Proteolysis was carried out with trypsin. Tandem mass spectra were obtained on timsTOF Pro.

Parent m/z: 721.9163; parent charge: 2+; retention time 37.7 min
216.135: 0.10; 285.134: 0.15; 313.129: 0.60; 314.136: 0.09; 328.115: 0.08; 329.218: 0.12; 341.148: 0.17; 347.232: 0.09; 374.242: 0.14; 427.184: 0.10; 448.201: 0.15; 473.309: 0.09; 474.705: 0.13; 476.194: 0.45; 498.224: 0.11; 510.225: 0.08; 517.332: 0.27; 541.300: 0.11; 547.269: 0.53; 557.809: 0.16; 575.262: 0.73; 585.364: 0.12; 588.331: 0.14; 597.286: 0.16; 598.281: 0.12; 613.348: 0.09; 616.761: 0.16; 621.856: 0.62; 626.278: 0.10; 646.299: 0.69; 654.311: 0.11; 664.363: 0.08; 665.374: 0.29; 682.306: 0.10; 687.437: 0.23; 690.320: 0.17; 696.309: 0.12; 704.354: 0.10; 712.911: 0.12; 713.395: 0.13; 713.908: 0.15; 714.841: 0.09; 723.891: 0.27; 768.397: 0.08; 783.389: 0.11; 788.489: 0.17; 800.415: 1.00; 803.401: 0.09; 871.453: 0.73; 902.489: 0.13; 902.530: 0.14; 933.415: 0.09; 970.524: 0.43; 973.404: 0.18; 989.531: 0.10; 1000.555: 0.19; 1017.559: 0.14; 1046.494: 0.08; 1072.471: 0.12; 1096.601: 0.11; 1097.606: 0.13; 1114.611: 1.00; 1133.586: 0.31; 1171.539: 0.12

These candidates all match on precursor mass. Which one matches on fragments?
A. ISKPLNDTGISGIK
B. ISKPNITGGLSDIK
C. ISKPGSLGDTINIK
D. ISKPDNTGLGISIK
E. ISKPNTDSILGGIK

D

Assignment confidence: almost certain
Labelled peaks:
y11 1114.61
y12++ 621.86
y13++ 665.37
y5 517.33
y7 687.44
y8 788.49
y11++ 557.81
y9 902.53
y10 1017.56
b11 M+1 1097.61
p-NH3++ 713.40
p-H2O++ 712.91
b3 329.22
int PDNTGL 598.28
b5 541.30
b11 1096.60
y3 347.23
y12-NH3++ 613.35